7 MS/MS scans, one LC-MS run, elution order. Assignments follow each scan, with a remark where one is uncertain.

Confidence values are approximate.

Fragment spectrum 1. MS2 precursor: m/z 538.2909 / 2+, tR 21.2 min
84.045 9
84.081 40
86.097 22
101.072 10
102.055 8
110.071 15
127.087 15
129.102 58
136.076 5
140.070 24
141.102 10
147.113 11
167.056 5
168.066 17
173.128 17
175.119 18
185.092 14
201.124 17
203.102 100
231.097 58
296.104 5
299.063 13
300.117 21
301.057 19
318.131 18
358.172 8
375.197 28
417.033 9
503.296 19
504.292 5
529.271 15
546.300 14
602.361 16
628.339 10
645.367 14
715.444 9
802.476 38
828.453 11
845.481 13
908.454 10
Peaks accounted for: 147.113: y1 +K, 375.197: y3 +NN, 546.300: y4 +K(carb), 645.367: y5 +V, 845.481: y7 +SL, 231.097: b2 +TE, 318.131: b3 +S, 129.102: y1-H2O, 358.172: y3-NH3, 529.271: y4-NH3, 628.339: y5-NH3, 828.453: y7-NH3, 300.117: b3-H2O, 203.102: a2, 173.128: internal SL-CO, 201.124: internal SL, 84.045: imm. E-H2O, 84.081: imm. K-NH3, 86.097: imm. L/I, 102.055: imm. E
Peptide: TESLVK(carb)NNK (90%)
Intensity explained: 64%; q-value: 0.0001; Protein's organism: Dreissena polymorpha; Order not shown by the fragments: T1-E2

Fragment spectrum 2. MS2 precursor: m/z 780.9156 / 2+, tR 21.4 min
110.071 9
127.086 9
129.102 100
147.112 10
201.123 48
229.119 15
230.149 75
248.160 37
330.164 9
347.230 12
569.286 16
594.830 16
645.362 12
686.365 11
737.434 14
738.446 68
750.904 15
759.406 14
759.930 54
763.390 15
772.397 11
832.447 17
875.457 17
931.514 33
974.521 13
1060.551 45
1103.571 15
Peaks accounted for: 147.112: y1 +K, 248.160: y2 +T, 347.230: y3 +V, 875.457: y8, 974.521: y9 +V, 1103.571: y10 +E, 229.119: b2 +EV, 330.164: b3 +T, 686.365: b6 +KEV, 129.102: y1-H2O, 230.149: y2-H2O, 569.286: b5-H2O, 201.123: a2, 772.397: p-NH3^2
Peptide: EVTKEVDGQGK(carb)VTK (85%) or other (15%)
Intensity explained: 55%; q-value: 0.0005; Order not shown by the fragments: E1-V2, D7-K11

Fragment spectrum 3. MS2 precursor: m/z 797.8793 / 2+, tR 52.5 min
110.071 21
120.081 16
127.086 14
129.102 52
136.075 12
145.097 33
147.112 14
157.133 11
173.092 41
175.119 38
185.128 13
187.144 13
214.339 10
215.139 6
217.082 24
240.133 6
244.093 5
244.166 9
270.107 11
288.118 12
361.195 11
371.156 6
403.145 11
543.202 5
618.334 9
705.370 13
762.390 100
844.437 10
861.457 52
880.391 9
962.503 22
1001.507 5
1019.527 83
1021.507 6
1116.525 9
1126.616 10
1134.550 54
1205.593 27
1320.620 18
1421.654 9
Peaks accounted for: 175.119: y1 +R, 361.195: y2 +W, 618.334: y5 +SGL, 705.370: y6 +S, 762.390: y7 +G, 861.457: y8 +V, 962.503: y9 +T, 1019.527: y10 +G, 1134.550: y11 +D, 1205.593: y12 +A, 1320.620: y13 +D, 1421.654: y14 +T, 173.092: b2 +TA, 844.437: y8-NH3, 1001.507: y10-H2O, 371.156: b4-H2O, 145.097: a2, 217.082: internal TD, 244.093: internal ADG, 270.107: internal ATD-H2O, 288.118: internal ATD, 403.145: internal TDAD
Peptide: TATDADGTVGSSGLWR as its M+1 isotope (99%)
Intensity explained: 72%; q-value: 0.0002; Protein's organism: Dreissena polymorpha; Order not shown by the fragments: T1-A2, S12-L14

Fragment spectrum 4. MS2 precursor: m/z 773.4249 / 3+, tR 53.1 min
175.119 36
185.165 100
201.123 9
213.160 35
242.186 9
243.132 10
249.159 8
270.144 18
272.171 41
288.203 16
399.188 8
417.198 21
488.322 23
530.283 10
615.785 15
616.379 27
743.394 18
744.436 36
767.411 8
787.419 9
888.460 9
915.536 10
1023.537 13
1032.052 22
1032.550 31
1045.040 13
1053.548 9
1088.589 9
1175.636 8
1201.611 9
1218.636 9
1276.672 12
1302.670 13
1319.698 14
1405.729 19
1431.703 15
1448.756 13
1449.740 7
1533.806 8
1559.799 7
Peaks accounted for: 175.119: y1 +R, 288.203: y2 +I, 488.322: y4 +SI, 616.379: y5 +Q, 744.436: y6 +Q, 915.536: y7 +K(carb), 1218.636: y10 +SSE, 1319.698: y11 +T, 1448.756: y12 +E, 1053.548: y18^2, 213.160: b2 +VI, 1201.611: y10-NH3, 1302.670: y11-NH3, 1431.703: y12-NH3, 1559.799: y13-NH3, 1045.040: y18-NH3^2, 185.165: a2, 767.411: p-H2O^3, 201.123: internal IS, 242.186: internal LK, 243.132: internal IE, 417.198: internal SSIE
Peptide: VISSIELKETSSEK(carb)QQSIIR (60%) or VISSIELK(carb)ETSSEKQQSIIR (10%) or (carb)-VISSIELKETSSEKQQSIIR (5%) or other (25%)

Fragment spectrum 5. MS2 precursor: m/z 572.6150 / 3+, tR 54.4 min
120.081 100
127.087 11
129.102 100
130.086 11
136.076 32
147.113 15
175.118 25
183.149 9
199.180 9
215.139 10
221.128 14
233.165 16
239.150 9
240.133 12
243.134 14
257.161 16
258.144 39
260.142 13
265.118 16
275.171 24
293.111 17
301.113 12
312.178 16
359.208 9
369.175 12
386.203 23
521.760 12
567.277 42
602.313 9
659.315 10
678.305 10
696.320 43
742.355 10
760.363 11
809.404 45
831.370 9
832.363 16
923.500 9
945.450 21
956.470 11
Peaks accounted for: 147.113: y1 +K, 275.171: y2 +Q, 567.277: y4 +YE, 696.320: y5 +E, 809.404: y6 +L, 956.470: y7 +F, 260.142: b2 +MK, 359.208: b3 +V, 659.315: b6 +N(deam)GQ, 760.363: b7 +T, 129.102: y1-H2O, 130.086: y1-NH3, 257.161: y2-H2O, 258.144: y2-NH3, 386.203: y3-H2O, 678.305: y5-H2O, 742.355: b7-H2O, 215.139: internal LE-CO, 243.134: internal LE, 265.118: internal EY-CO, 293.111: internal EY, 301.113: internal N(deam)GQ, 120.081: imm. F, 136.076: imm. Y
Peptide: MKVN(deam)GQTFLEYEQK (85%) or MKVNGQ(deam)TFLEYEQK (10%)
Intensity explained: 75%; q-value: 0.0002; Protein's organism: Dreissena polymorpha; Order not shown by the fragments: M1-K2, N4-Q6, Y11-E12

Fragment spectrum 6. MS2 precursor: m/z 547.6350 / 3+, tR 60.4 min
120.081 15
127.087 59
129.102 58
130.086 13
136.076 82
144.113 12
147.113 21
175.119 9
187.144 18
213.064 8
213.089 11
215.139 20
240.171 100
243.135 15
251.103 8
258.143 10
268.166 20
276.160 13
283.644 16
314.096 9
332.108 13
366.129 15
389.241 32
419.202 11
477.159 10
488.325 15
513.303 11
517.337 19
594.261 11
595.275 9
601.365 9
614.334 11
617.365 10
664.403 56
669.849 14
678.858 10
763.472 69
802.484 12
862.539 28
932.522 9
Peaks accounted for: 147.113: y1 +K, 276.160: y2 +E, 389.241: y3 +I, 517.337: y4 +K, 664.403: y5 +F, 763.472: y6 +V, 862.539: y7 +V, 513.303: y8^2 +Y, 614.334: y10^2 +SD, 678.858: y11^2 +E, 129.102: y1-H2O, 130.086: y1-NH3, 258.143: y2-H2O, 669.849: y11-H2O^2, 268.166: b2-NH3, 144.113: a1, 215.139: internal LE-CO, 243.135: internal LE, 314.096: internal ESD-H2O, 332.108: internal ESD, 366.129: internal SDY, 488.325: internal VFKI, 120.081: imm. F, 136.076: imm. Y
Peptide: K(carb)LESDYVVFKIEK (85%) or other (15%)
Intensity explained: 65%; Protein's organism: Dreissena polymorpha; Order not shown by the fragments: K1-L2, S4-D5

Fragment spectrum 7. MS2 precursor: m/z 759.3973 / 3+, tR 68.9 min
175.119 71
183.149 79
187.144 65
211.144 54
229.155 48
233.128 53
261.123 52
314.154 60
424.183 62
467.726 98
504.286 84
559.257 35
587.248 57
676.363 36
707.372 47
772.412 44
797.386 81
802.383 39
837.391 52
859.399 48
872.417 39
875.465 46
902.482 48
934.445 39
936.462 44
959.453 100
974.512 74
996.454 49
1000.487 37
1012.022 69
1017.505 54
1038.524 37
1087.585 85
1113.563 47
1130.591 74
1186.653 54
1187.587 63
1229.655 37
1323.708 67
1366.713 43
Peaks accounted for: 175.119: y1 +R, 902.482: y7, 1017.505: y8 +D, 1130.591: y9 +L, 1229.655: y10 +V, 1366.713: y11 +H, 211.144: b2 +IP, 797.386: b6, 1000.487: y8-NH3, 1113.563: y9-NH3, 183.149: a2, 424.183: internal PYY, 587.248: internal PYYY, 837.391: internal PYYYIH
Peptide: IPPYYYIHVLDQNK(carb)NVTR (30%) or other (70%)

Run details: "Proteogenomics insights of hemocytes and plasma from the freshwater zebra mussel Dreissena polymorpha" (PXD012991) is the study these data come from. Species: Dreissena polymorpha. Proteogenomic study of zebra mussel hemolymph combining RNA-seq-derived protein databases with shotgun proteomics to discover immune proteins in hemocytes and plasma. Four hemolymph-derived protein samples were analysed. Enzyme used for proteolysis: trypsin. Spectrometer: Q Exactive.